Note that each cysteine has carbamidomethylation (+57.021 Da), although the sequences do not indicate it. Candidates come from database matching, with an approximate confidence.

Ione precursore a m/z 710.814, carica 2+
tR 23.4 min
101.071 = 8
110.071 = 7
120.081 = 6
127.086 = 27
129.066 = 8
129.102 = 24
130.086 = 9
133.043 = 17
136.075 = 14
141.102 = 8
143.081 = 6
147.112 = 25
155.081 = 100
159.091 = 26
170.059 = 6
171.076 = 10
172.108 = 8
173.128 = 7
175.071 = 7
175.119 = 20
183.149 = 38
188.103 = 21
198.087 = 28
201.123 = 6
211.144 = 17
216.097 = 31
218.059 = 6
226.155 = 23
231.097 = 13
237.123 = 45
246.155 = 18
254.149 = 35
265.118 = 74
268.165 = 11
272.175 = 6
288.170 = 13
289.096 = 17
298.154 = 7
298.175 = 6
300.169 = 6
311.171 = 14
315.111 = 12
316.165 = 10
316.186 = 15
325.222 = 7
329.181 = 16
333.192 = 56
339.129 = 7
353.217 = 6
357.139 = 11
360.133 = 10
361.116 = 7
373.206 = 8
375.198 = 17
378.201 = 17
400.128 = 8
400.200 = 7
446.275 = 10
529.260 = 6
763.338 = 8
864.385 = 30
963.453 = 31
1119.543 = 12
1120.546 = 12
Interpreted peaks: 216.097 is b2; 198.087 is b2-H2O; 188.103 is a2; 133.043 is imm C(cam); 329.181 is b3; 316.186 is y3; 311.171 is b3-H2O; 373.206 is y4; 101.071 is imm Q; 201.123 is y2-H2O; 298.175 is y3-H2O; 529.260 is b5
First choice: NTIAECQACGPLS
Confidence in the match: probable
Monoisotopic mass: 1419.6123 Da | Share of listed intensity explained: 16% | Bonds covered: 5 of 12 | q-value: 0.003 | Source protein: Thrombospondin-4 (THBS4, F7E0P3) | Protein's organism: Equus caballus | Residues the ladder does not order: N1-T2, A4-E5, C6-C9, P11-S13

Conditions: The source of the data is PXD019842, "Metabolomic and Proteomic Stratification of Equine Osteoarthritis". This sample is of Equus caballus origin. Conditions of this sample: material: synovial fluid; extract: ProteoMiner depleted. The digestion used trypsin. Instrument: Q Exactive.